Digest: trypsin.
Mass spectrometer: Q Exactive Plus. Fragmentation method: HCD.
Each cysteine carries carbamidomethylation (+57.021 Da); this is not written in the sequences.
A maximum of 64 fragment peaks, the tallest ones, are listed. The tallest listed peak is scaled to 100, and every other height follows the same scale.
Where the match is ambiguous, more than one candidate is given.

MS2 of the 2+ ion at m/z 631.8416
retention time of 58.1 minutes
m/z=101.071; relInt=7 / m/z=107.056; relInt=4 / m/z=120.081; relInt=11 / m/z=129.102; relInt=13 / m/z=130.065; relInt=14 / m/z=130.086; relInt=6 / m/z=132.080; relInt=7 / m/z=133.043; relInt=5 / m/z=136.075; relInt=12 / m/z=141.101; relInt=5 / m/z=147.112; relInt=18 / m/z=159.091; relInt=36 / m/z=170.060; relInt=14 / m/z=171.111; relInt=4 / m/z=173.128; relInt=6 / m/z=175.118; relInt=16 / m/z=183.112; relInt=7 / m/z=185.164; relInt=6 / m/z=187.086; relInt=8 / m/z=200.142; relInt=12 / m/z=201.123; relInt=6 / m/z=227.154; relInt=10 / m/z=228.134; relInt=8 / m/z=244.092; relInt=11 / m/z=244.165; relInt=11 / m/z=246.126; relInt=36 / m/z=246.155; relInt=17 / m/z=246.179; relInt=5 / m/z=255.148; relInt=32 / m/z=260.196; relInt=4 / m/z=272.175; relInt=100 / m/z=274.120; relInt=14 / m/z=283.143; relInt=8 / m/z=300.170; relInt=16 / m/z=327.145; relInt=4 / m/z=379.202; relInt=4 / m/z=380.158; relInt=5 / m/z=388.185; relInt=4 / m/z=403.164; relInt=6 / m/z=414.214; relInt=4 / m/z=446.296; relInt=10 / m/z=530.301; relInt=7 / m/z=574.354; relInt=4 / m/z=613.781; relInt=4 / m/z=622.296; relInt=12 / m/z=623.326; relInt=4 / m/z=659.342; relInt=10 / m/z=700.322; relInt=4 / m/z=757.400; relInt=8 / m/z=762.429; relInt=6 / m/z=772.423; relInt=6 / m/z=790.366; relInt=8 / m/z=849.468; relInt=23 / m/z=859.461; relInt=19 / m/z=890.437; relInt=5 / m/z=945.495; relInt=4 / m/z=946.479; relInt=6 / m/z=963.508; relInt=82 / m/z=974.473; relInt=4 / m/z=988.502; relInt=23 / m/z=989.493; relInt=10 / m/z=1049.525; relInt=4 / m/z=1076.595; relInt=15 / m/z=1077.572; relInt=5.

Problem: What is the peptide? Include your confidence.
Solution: WINSSTQSLVK
Probability correct: 99%

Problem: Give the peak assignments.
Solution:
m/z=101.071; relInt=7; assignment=imm Q / m/z=107.056; relInt=4; assignment=none / m/z=120.081; relInt=11; assignment=none / m/z=129.102; relInt=13; assignment=y1-18 / m/z=130.065; relInt=14; assignment=none / m/z=130.086; relInt=6; assignment=y1-17 / m/z=132.080; relInt=7; assignment=none / m/z=133.043; relInt=5; assignment=none / m/z=136.075; relInt=12; assignment=none / m/z=141.101; relInt=5; assignment=none / m/z=147.112; relInt=18; assignment=y1 / m/z=159.091; relInt=36; assignment=imm W / m/z=170.060; relInt=14; assignment=none / m/z=171.111; relInt=4; assignment=none / m/z=173.128; relInt=6; assignment=internal SL-28 / m/z=175.118; relInt=16; assignment=none / m/z=183.112; relInt=7; assignment=internal SL-18 / m/z=185.164; relInt=6; assignment=none / m/z=187.086; relInt=8; assignment=none / m/z=200.142; relInt=12; assignment=none / m/z=201.123; relInt=6; assignment=internal SL / m/z=227.154; relInt=10; assignment=none / m/z=228.134; relInt=8; assignment=internal IN / m/z=244.092; relInt=11; assignment=none / m/z=244.165; relInt=11; assignment=none / m/z=246.126; relInt=36; assignment=none / m/z=246.155; relInt=17; assignment=none / m/z=246.179; relInt=5; assignment=y2 / m/z=255.148; relInt=32; assignment=none / m/z=260.196; relInt=4; assignment=none / m/z=272.175; relInt=100; assignment=a2 / m/z=274.120; relInt=14; assignment=none / m/z=283.143; relInt=8; assignment=none / m/z=300.170; relInt=16; assignment=b2 / m/z=327.145; relInt=4; assignment=none / m/z=379.202; relInt=4; assignment=none / m/z=380.158; relInt=5; assignment=none / m/z=388.185; relInt=4; assignment=none / m/z=403.164; relInt=6; assignment=none / m/z=414.214; relInt=4; assignment=b3 / m/z=446.296; relInt=10; assignment=y4 / m/z=530.301; relInt=7; assignment=none / m/z=574.354; relInt=4; assignment=y5 / m/z=613.781; relInt=4; assignment=none / m/z=622.296; relInt=12; assignment=none / m/z=623.326; relInt=4; assignment=p-17(2+) / m/z=659.342; relInt=10; assignment=none / m/z=700.322; relInt=4; assignment=none / m/z=757.400; relInt=8; assignment=none / m/z=762.429; relInt=6; assignment=y7 / m/z=772.423; relInt=6; assignment=none / m/z=790.366; relInt=8; assignment=none / m/z=849.468; relInt=23; assignment=y8 / m/z=859.461; relInt=19; assignment=none / m/z=890.437; relInt=5; assignment=none / m/z=945.495; relInt=4; assignment=y9-18 / m/z=946.479; relInt=6; assignment=y9-17 / m/z=963.508; relInt=82; assignment=y9 / m/z=974.473; relInt=4; assignment=none / m/z=988.502; relInt=23; assignment=none / m/z=989.493; relInt=10; assignment=none / m/z=1049.525; relInt=4; assignment=none / m/z=1076.595; relInt=15; assignment=y10 / m/z=1077.572; relInt=5; assignment=none.

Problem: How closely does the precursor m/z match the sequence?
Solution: theoretical_mz=631.8406; error=+1.6 ppm.

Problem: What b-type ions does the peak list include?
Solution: b2 and b3.

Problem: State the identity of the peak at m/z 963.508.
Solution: It is y9 at m/z 963.508: the last 9 residues (NSSTQSLVK), charge 1+.

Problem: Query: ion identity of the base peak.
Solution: Ion: a2. m/z: 272.175. Corresponds to the first 2 residues (WI), charge 1+, minus CO.